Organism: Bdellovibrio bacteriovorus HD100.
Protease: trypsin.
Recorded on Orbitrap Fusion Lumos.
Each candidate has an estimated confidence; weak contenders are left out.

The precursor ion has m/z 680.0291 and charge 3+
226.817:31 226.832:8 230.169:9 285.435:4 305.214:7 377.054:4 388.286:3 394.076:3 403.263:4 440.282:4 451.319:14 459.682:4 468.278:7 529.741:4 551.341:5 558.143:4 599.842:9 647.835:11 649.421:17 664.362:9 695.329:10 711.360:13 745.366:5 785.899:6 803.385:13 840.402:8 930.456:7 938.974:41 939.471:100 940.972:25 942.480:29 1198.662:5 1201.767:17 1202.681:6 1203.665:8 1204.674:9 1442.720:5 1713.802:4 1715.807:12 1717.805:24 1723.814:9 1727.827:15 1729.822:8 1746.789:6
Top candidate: (+304.21)-YQDETYERPTK(+304.21)
ID confidence: very high, 99%
Not ruled out: none in contention
Modified residues: a TMTpro tag on the N-terminus and a TMTpro tag on K11
Theoretical neutral mass: 2037.0664 Da
Bond coverage: 7 of 10
Taxon: Bdellovibrio bacteriovorus
Order not shown by the fragments: T5-E7, P9-T10
Marked peaks: 305.214 -> tag ion | 403.263 -> y4^2+ | 440.282 -> a1 | 451.319 -> y1 | 468.278 -> b1 | 599.842 -> y7^2+ | 649.421 -> y3 | 664.362 -> y8^2+ | 695.329 -> b8^2+ | 711.360 -> b3 | 785.899 -> y10^2+ | 840.402 -> b4 | 1198.662 -> y7 | 1442.720 -> y9